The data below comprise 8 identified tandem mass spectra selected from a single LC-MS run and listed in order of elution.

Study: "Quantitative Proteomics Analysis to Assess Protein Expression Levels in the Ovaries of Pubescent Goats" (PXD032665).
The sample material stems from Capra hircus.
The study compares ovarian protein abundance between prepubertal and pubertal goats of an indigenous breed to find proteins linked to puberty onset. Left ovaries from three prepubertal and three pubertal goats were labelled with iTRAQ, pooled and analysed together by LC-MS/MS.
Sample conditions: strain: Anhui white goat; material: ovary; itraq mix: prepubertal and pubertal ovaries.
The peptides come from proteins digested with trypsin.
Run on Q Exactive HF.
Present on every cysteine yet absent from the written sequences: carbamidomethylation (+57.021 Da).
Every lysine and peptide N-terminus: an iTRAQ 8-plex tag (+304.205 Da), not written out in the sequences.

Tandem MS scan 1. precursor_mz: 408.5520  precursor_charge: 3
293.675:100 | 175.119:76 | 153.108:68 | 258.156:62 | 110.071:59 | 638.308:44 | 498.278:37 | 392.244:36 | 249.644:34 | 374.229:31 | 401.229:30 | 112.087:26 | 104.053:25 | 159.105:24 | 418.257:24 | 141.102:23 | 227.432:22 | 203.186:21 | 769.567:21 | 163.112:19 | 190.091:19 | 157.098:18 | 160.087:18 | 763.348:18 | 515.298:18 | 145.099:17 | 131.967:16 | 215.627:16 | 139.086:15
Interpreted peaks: y1 (175.119); y3 (418.257); y4 (515.298); y4++ (258.156); y5++ (293.675); b1 (392.244); b3 (638.308); y3-NH3 (401.229); y4-NH3 (498.278); y4-NH3++ (249.644); Imm-M (104.053); Imm-R-NH3 (112.087)
Proposed sequence: SMDAPSRR [98%]
Formula: C42[13C]7H86N17[15N]O16S
Bonds covered: 5 of 7

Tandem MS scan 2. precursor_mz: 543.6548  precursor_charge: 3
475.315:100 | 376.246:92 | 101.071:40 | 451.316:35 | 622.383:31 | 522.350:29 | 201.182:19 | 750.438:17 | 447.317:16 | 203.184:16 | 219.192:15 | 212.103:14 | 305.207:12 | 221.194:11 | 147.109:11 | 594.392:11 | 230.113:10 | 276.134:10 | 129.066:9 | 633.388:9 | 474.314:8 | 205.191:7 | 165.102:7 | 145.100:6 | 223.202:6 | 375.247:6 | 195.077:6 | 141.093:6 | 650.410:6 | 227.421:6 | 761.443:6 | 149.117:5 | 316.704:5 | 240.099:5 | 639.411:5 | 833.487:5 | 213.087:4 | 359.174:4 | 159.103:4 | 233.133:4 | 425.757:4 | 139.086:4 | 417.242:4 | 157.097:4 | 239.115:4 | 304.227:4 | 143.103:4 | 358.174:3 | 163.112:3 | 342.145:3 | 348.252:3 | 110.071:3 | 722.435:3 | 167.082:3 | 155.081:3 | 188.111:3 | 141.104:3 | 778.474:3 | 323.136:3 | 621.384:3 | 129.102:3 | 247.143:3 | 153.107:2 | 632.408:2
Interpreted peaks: y1 (451.316); y2 (522.350); y3 (650.410); y4 (778.474); b1 (376.246); b2 (475.315); b3 (622.383); b4 (750.438); y3-NH3 (633.388); y4-NH3 (761.443); a1 (348.252); a2 (447.317); a3 (594.392); QT-H2O internal (212.103); QT internal (230.113); VF internal (247.143); FQ internal (276.134); Imm-Q (101.071)
Proposed sequence: AVFQTQQAK [99%]
Formula: C59[13C]14H121N19[15N]2O20
Bonds covered: 8 of 8

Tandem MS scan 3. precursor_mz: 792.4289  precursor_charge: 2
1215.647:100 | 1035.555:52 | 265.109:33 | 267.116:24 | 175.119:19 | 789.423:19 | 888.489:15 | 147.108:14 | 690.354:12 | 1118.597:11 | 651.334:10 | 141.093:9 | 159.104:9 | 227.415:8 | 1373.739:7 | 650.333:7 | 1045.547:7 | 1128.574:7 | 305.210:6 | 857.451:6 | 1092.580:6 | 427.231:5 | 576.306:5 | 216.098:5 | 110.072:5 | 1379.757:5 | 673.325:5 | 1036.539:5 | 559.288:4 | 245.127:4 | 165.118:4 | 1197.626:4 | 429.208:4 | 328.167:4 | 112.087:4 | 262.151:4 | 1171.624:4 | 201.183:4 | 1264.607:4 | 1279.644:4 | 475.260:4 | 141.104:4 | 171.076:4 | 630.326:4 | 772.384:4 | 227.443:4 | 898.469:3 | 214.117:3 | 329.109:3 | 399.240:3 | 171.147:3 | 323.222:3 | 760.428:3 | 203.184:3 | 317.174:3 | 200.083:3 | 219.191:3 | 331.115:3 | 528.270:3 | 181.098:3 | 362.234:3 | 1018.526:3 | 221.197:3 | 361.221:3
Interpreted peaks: y1 (175.119); y2 (262.151); y3 (361.221); y4 (475.260); y5 (576.306); y6 (690.354); y7 (789.423); y8 (888.489); y9 (1035.555); y2-NH3 (245.127); y5-NH3 (559.288); y6-NH3 (673.325); y7-NH3 (772.384); y9-NH3 (1018.526); y10-CH4SO (1118.597); b7-NH3 (1092.580); parent-CH4SO++ (760.428); VNTN internal (429.208); Imm-R-NH3 (112.087); whole tag (305.210)
Proposed sequence: PM(ox)FVVNTNVSR [99%]
Formula: C62[13C]7H114N19[15N]O20S
Bonds covered: 9 of 10

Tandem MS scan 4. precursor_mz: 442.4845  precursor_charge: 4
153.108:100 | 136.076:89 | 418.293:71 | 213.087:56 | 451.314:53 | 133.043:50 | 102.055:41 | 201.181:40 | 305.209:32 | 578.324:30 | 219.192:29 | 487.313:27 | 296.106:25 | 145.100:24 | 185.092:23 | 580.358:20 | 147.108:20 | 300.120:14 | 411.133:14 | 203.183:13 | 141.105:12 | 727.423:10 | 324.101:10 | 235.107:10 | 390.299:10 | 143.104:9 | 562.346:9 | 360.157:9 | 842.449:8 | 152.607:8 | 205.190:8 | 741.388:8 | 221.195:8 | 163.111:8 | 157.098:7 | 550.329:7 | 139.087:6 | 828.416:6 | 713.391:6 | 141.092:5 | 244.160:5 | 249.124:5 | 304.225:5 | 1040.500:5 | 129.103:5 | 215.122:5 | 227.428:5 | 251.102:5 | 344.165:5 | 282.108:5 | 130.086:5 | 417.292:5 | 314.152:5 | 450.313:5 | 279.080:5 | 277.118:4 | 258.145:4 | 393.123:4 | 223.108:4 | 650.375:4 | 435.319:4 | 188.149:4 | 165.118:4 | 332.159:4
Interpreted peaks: y1 (451.314); y2 (580.358); y3 (727.423); y4 (842.449); b1 (418.293); b2 (578.324); b3 (741.388); b4 (828.416); b6 (1040.500); y2-H2O (562.346); a1 (390.299); a2 (550.329); a3 (713.391); CYS-H2O internal (393.123); CYS internal (411.133); Imm-E (102.055); Imm-C(cam) (133.043); Imm-Y (136.076); whole tag (305.209)
Proposed sequence: ICYSPDFEK [99%]
Formula: C66[13C]14H123N17[15N]2O23S
Bonds covered: 8 of 8

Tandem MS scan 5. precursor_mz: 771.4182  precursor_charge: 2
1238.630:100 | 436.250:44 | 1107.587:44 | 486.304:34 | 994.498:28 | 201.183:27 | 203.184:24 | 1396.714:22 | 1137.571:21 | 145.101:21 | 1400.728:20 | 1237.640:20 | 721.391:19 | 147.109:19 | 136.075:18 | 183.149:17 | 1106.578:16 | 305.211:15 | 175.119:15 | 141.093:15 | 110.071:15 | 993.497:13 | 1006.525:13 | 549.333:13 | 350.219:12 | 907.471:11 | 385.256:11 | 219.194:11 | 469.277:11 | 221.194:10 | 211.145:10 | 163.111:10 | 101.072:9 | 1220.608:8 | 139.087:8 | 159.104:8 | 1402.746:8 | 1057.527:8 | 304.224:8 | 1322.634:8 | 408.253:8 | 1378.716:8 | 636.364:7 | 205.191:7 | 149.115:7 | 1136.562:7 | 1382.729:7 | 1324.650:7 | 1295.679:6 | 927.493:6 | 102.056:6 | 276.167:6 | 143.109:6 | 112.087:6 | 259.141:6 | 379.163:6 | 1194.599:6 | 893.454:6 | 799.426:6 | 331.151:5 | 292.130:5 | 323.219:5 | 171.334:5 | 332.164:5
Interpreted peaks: y2 (276.167); y4 (486.304); y8 (993.497); y9 (1106.578); b1 (436.250); b2 (549.333); b3 (636.364); b4 (799.426); b5 (927.493); y1-H2O (102.056); y2-NH3 (259.141); y4-NH3 (469.277); b7-NH3 (1136.562); a1 (408.253); Imm-Q (101.072); Imm-R-NH3 (112.087); Imm-Y (136.075); whole tag (305.211)
Proposed sequence: MLSYQEPLRT [99%]
Formula: C61[13C]7H112N17[15N]O20S
Bonds covered: 7 of 9

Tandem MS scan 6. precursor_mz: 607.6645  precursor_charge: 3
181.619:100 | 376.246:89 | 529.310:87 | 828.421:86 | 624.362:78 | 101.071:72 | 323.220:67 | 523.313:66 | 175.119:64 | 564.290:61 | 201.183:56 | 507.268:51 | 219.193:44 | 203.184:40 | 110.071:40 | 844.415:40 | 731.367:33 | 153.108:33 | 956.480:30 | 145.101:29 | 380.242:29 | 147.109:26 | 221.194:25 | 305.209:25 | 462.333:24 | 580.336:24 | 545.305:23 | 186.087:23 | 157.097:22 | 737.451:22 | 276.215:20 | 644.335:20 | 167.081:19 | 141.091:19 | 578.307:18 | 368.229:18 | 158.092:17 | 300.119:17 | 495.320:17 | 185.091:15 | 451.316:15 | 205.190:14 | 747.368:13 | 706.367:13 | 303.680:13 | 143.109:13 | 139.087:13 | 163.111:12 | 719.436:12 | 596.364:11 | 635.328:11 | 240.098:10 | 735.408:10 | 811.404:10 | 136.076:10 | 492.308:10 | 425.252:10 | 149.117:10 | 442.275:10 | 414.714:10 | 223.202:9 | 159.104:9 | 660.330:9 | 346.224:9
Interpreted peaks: y1 (175.119); y4 (442.275); y5 (529.310); y6 (644.335); y7 (731.367); y8 (828.421); y8++ (414.714); y10 (956.480); b1 (376.246); b2 (523.313); b3 (624.362); b4 (737.451); y1-NH3 (158.092); y3-NH3 (368.229); y4-NH3 (425.252); y8-NH3 (811.404); b4-H2O (719.436); a2 (495.320); a3 (596.364); PSD internal (300.119); Imm-Q (101.071)
Proposed sequence: AFTIQGAPSDSGPLR [99%]
Formula: C73[13C]7H129N22[15N]O25
Bonds covered: 11 of 14

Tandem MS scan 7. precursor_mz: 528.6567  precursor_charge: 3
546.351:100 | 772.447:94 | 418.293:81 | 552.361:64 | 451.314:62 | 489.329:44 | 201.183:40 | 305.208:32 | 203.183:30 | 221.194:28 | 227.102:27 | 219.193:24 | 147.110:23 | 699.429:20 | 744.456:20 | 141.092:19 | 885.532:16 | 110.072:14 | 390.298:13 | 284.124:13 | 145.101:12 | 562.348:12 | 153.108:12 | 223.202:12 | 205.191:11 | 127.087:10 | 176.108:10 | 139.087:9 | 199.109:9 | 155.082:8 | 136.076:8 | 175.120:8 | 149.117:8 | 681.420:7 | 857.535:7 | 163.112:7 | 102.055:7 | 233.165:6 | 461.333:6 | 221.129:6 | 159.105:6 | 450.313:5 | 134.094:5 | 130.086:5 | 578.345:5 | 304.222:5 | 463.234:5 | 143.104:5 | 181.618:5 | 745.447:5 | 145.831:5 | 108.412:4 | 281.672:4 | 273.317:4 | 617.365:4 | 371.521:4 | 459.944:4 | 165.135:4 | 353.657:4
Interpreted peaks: y1 (451.314); y2 (552.361); y3 (699.429); b1 (418.293); b2 (489.329); b3 (546.351); b5 (772.447); b6 (885.532); y3-H2O (681.420); a1 (390.298); a2 (461.333); a6 (857.535); GP-CO internal (127.087); GP internal (155.082); PE internal (227.102); GPE internal (284.124); Imm-E (102.055); whole tag (305.208)
Proposed sequence: LAGPELFTK [99%]
Formula: C60[13C]14H122N16[15N]2O19
Bonds covered: 7 of 8

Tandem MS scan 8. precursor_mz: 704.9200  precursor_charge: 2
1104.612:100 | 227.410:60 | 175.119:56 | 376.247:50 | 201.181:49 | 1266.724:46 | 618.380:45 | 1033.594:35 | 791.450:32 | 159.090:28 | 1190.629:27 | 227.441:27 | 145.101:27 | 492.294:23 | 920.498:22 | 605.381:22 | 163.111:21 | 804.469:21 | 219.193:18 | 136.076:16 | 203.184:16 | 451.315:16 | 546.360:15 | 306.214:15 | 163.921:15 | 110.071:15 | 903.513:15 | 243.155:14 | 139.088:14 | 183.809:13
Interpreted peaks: y1 (175.119); y4 (492.294); y5 (605.381); y6 (791.450); y7 (920.498); y8 (1033.594); b1 (376.247); b3 (618.380); b4 (804.469); Imm-W (159.090)
Proposed sequence: ALEWLGFIR [90%]
Formula: C61[13C]7H105N16[15N]O15
Bonds covered: 6 of 8